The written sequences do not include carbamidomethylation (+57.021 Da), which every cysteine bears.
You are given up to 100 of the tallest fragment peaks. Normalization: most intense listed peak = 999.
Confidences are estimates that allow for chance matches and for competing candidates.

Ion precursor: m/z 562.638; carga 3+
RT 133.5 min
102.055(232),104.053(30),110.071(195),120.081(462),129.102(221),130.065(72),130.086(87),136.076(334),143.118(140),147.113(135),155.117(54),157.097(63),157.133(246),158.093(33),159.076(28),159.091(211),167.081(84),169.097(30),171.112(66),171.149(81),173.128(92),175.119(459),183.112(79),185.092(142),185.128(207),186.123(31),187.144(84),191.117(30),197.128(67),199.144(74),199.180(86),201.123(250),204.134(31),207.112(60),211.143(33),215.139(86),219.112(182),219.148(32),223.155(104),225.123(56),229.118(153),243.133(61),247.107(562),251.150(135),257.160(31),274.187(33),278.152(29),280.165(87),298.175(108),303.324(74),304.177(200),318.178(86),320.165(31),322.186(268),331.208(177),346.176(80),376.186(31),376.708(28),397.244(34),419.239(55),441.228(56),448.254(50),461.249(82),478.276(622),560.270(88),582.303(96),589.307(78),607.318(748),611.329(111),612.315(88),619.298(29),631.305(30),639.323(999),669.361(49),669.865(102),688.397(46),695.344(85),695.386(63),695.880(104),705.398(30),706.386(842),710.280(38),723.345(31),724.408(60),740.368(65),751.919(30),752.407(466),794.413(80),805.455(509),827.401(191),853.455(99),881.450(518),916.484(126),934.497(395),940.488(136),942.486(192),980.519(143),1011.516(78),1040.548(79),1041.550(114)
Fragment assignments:
175.119: y1 +R
274.187: y2 +V
331.208: y3 +G
478.276: y4 +F
607.318: y5 +E
706.386: y6 +V
805.455: y7 +V
934.497: y8 +E
251.150: b2 +HI
322.186: b3 +A
419.239: b4 +P
582.303: b5 +Y
639.323: b6 +G
320.165: b6^2+
752.407: b7 +I
376.708: b7^2+
881.450: b8 +E
441.228: b8^2+
980.519: b9 +V
158.093: y1-17
257.160: y2-17
461.249: y4-17
589.307: y5-18
916.484: y8-18
304.177: b3-18
223.155: a2
611.329: a6
724.408: a7
853.455: a8
129.102: internal GV-28
143.118: internal GI-28
157.097: internal GV
157.133: internal IA-28
169.097: internal AP
171.112: internal GI
171.149: internal VV-28
185.128: internal IA
199.144: internal VV
201.123: internal EV-28
215.139: internal IE-28
225.123: internal IE-18
229.118: internal EV
243.133: internal IE
376.186: internal VEF
560.270: internal PYGIE
102.055: E immonium
110.071: H immonium
120.081: F immonium
136.076: Y immonium
Shortlist: {"HIAPYGIEVVEFGVR": "very strong"}
Chemical formula: C79H120N20O21
Calculated monoisotopic mass: 1684.8937 Da
Intensity explained: 71%
Cleavages seen: 13 of 14
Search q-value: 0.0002
Residues the ladder does not order: H1-I2

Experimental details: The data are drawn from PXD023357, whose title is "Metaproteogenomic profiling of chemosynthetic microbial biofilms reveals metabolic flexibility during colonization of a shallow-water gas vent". Recorded for this sample: organism: microbial mat metagenome (Epsilon- and Gammaproteobacteria); material: filamentous microbial biofilm; setting: shallow-water marine gas vent, about 3 m depth; extract: total protein, Laemmli buffer and urea, in-gel trypsin digest; method: label-free nanoLC-MS/MS, C18, Q Exactive HF, data-dependent acquisition. Enzymatic digestion was performed using trypsin.